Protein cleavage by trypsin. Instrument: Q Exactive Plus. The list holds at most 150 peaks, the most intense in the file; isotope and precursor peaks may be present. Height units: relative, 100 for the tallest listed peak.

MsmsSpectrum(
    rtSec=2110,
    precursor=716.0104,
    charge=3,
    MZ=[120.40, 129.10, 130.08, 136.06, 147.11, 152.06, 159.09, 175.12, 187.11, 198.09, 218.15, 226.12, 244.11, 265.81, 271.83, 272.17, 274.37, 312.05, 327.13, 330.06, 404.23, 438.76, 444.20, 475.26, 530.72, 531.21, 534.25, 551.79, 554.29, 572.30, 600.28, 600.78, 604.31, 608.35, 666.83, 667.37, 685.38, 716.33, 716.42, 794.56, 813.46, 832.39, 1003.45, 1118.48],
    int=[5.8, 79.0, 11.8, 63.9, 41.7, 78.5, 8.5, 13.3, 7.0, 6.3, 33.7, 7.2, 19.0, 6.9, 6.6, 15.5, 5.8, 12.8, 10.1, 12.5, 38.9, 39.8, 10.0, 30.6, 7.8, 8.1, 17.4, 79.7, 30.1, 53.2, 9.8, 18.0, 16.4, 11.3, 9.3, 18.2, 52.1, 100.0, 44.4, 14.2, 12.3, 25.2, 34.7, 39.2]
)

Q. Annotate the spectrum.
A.
- y1+ +K, 147.11
- y2+ +A, 218.15
- y3+ +W, 404.23
- y4+ +A, 475.26
- y5+ +E, 604.31
- y7+ +NN, 832.39
- y9+ +GN, 1003.45
- y10+ +D, 1118.48
- b5+, 572.30
- b6+ +I, 685.38
- b7+ +Q, 813.46
- y1-H2O+, 129.10
- y1-NH3+, 130.08
- b2-H2O+, 226.12
- b5-H2O+, 554.29
- b6-H2O+, 667.37
- internal DQTV, 444.20
- W immonium, 159.09

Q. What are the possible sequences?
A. KDQTVIQNTDGNNNEAWAK, probability 0.99